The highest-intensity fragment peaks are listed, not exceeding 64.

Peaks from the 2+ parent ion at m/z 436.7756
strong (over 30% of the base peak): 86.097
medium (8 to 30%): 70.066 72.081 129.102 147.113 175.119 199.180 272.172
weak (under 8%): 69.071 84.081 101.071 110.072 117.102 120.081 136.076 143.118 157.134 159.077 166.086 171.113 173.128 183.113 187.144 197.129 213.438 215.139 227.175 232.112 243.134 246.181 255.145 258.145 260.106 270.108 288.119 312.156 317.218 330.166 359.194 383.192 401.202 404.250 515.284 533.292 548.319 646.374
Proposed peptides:
  LLIESAVK (99%)
Mods: none; Source protein: Nuclear protein localization protein 4 (NPL4, P33755); Residues: 546-553; Protein's organism: Saccharomyces cerevisiae; Observed mass: 871.537 Da; Order taken from the database: none
Fragment ions:
Imm-V	72.081
Imm-K-NH3	84.081
Imm-L/I	86.097
y1-H2O+	129.102
internal AV-CO	143.118
y1+	147.113
internal SA	159.077
internal AV	171.113
a2+	199.180
internal IE-CO	215.139
b2+	227.175
internal IE	243.134
y2+	246.181
y5-H2O++	258.145
internal ESA-H2O	270.108
internal ESA	288.119
internal IES-H2O	312.156
y3+	317.218
internal IES	330.166
internal IESA	401.202
y4+	404.250
y5-H2O+	515.284
y5+	533.292
y6+	646.374

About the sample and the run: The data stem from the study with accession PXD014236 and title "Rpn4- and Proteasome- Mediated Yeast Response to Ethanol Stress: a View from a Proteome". Organism: Saccharomyces cerevisiae. Cells lysed by sonication in ProteaseMAX, reduced, alkylated, trypsin digested, desalted on Oasis HLB. Nano LC C18 (120 min gradient) on Q Exactive HF, DDA top 15. Conditions of this sample: medium: YPD. Protease for the digest: trypsin. The experiment used Q Exactive HF as its mass spectrometer.